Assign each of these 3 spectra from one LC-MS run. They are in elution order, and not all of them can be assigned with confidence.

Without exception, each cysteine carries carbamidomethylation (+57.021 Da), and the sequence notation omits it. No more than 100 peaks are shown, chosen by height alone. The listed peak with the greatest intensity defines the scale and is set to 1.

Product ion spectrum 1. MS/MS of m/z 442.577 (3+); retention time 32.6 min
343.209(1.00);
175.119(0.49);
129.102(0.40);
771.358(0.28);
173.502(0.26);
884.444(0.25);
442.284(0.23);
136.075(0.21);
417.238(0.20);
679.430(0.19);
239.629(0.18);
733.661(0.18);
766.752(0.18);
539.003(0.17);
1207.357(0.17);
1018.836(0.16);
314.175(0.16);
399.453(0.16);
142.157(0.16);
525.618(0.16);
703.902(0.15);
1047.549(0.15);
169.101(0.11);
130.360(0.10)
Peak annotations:
  175.119 y1 +R
  343.209 y3 +PA
  771.358 b7
  884.444 b8 +L
Ranked matches:
1) KPQESSNLVPAR (prob. 90%)
Chemical formula: C56H96N18O19 | Cleavages seen: 4 of 11 | Protein's organism: Mus musculus | Observed mass: 1324.709 Da | Stretches of unproven order: K1-N7, P10-A11

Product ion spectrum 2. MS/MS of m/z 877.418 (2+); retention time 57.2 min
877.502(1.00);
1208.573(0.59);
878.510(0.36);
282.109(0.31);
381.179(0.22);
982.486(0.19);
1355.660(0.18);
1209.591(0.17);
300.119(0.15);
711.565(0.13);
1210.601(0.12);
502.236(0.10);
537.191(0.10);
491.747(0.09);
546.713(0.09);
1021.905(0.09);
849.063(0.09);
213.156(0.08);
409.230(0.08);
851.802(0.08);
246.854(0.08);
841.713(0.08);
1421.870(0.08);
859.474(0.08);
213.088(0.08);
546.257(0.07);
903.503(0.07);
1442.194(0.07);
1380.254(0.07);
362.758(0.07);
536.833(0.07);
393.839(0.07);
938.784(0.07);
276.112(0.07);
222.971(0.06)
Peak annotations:
  409.230 y3 +PHR
  982.486 y8
  491.747 y8(2+)
  1208.573 y10 +PE
  1355.660 y11 +F
  213.088 b2 +DP
  300.119 b3 +S
  546.257 b5 +VF
  282.109 b3-H2O
  381.179 b4-H2O
Ranked matches:
1) DPSVFPEPNSFQPHR (prob. 90%)
Chemical formula: C79H112N22O24 | Cleavages seen: 6 of 14 | Protein's organism: Mus musculus | Observed mass: 1752.821 Da | Stretches of unproven order: D1-P2, P6-E7, P8-Q12, P13-R15

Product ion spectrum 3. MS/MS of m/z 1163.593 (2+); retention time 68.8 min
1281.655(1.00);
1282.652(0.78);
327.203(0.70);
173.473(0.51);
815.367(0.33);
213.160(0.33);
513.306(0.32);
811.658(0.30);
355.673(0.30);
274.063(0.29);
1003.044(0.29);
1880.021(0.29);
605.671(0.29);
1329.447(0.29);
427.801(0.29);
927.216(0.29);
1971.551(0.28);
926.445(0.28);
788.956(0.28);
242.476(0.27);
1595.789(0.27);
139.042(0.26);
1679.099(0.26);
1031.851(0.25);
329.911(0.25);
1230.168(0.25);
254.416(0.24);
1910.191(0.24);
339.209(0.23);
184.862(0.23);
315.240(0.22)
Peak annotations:
  1281.655 y12
  213.160 b2 +LV
  327.203 b3 +N
  513.306 b5 +VS
  1282.652 y12 isotope
Ranked matches:
1) LVNVSSMGGTVPLQMTSAYAATK (prob. 60%)
Observed mass: 2325.171 Da

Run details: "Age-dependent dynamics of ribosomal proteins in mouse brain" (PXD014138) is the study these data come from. Species: Mus musculus. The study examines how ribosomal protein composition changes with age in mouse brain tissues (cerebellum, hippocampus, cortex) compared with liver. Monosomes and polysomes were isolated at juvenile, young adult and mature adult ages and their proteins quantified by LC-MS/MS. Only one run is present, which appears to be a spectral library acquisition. Conditions of this sample: strain: CD-1 IGS. Proteins were subjected to digestion with trypsin. Note that the instrument was Orbitrap Fusion.